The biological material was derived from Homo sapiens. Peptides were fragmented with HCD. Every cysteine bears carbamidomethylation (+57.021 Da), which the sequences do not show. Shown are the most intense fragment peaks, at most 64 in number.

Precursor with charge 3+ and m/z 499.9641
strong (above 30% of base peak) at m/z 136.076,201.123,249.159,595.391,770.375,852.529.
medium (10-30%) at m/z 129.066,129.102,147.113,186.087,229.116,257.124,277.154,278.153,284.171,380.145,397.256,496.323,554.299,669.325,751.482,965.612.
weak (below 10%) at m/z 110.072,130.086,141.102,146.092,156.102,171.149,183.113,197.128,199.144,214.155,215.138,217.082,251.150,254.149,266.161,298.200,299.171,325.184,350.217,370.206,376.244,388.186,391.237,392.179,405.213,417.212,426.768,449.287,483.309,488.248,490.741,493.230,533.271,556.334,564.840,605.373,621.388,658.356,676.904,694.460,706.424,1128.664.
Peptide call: AGQLYLTGVVVLHK
Probability: 99%
Precursor error: -0.7 ppm
Bonds covered: 12 of 13
Protein's organism: Homo sapiens
Observed mass: 1496.870 Da
Order not fixed by the main ion series: A1-G2
Peaks accounted for: 110.072 [immonium H] | 129.066 [b2] | 129.102 [y1-H2O] | 130.086 [y1-NH3] | 136.076 [immonium Y] | 147.113 [y1] | 171.149 [int. VV-CO] | 186.087 [int. GQ] | 197.128 [int. LT-H2O] | 199.144 [int. VV] | 215.138 [int. LT] | 249.159 [int. LY-CO] | 251.150 [int. LH] | 257.124 [b3] | 266.161 [y2-H2O] | 277.154 [int. LY] | 284.171 [y2] | 298.200 [y5²⁺] | 299.171 [int. GQL] | 350.217 [int. VLH] | 370.206 [b4] | 376.244 [y7²⁺] | 397.256 [y3] | 405.213 [int. QLY] | 426.768 [y8²⁺] | 449.287 [int. VVLH] | 483.309 [y9²⁺] | 496.323 [y4] | 533.271 [b5] | 556.334 [y10-NH3²⁺] | 564.840 [y10²⁺] | 595.391 [y5] | 621.388 [y11²⁺] | 676.904 [y12-NH3²⁺] | 694.460 [y6] | 751.482 [y7] | 852.529 [y8] | 965.612 [y9]